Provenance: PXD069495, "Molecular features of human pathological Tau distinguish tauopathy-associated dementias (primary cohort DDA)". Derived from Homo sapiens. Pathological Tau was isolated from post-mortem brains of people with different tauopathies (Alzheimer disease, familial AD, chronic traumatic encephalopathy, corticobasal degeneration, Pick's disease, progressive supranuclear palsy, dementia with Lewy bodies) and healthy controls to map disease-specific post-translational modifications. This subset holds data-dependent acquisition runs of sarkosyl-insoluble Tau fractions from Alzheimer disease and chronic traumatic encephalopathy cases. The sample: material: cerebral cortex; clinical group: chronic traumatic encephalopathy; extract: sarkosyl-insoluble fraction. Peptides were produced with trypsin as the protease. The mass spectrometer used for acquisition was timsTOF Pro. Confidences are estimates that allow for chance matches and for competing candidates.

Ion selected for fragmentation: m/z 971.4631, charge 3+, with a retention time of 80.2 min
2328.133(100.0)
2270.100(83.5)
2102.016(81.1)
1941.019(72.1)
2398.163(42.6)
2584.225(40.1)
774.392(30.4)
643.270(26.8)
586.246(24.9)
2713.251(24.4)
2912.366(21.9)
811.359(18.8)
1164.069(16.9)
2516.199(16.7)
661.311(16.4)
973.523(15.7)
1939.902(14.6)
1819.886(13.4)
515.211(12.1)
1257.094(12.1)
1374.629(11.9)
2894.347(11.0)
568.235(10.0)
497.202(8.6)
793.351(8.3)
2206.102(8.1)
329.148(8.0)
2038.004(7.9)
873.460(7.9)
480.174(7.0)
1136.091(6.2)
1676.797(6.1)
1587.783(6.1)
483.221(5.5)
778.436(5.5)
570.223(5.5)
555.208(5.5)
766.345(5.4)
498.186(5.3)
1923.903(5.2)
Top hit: AQEADAGPAPWAASSAAAC(pam)ELVLTTM(ox)HR
Reliability: 90%
Monoisotopic mass: 2911.3593 Da
Error: +2.8 ppm
Intensity explained: 63%
Cleavages seen: 11 of 27
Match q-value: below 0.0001
From protein: Rab11 family-interacting protein 5 (RAB11FIP5, Q9BXF6)
Position in protein: 88-115
Precursor neutral mass: 2911.367 Da
Interpreted peaks: 329.148 b3, 497.202 b5-18, 498.186 b5-17, 515.211 b5, 568.235 b6-18, 586.246 b6, 643.270 b7, 661.311 y5, 774.392 y6, 793.351 b9-18, 811.359 b9, 873.460 y7, 1164.069 y22(2+), 1257.094 y24(2+), 1676.797 y15, 2038.004 y19-64, 2102.016 y19, 2206.102 y21-64, 2270.100 y21, 2398.163 y23, 2584.225 y25, 2713.251 y26, 2912.366 precursor